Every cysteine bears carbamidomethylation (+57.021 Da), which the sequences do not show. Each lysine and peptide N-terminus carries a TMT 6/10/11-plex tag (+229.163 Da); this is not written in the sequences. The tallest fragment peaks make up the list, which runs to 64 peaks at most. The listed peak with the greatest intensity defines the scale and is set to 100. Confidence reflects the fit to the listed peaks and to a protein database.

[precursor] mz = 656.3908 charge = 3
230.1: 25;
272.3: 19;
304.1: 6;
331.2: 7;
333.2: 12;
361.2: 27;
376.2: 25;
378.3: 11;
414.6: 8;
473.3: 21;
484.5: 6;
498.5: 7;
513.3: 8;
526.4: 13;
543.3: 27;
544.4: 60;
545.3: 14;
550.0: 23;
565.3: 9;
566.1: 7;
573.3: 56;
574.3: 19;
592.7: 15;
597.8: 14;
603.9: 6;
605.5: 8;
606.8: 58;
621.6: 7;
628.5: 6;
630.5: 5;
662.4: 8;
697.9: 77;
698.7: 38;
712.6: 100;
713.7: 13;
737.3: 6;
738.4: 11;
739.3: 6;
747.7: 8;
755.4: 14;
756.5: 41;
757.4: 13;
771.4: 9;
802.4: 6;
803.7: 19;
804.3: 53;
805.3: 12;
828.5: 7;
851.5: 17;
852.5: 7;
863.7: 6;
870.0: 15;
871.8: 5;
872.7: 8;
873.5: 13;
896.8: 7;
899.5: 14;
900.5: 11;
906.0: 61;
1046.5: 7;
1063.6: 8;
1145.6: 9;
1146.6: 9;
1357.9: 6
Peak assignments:
376.2 → y1 +K
473.3 → y2 +P
544.4 → y3 +A
756.5 → y5 +PD
662.4 → y8 2+ +PKL
697.9 → y9 2+ +A
755.4 → y10 2+ +D
804.3 → y11 2+ +P
361.2 → b1 +M
573.3 → b3 +PD
550.0 → b6 2+ +APK
606.8 → b7 2+ +L
712.6 → b9 2+ +PD
526.4 → y3-H2O
738.4 → y5-H2O
851.5 → y6-H2O
333.2 → a1
574.3 → b3 iso1
739.3 → y5-H2O iso1
757.4 → y5 iso1
Assignment: MPDAPKLPDAPK
ID confidence: 0.99
Other candidates: none in contention
Modifications: only the fixed ones
Precursor mass error: -1.2 ppm
Intensity explained: 56%
Bonds covered: 9 of 11

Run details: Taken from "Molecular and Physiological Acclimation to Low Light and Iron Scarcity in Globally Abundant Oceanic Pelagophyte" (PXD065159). Sample species: Pelagomonas calceolata. Experimental condition: strain: CCMP1756; material: cells; medium: Aquil synthetic seawater; mixed conditions: iron replete, deplete and resupply at high and low light, day and night, plus pooled reference; fraction: 3. Proteins were cut into peptides with trypsin. Mass spectrometer LTQ Orbitrap Velos, fragmentation CID. Fragment masses are of low resolution, good to about 0.5 m/z.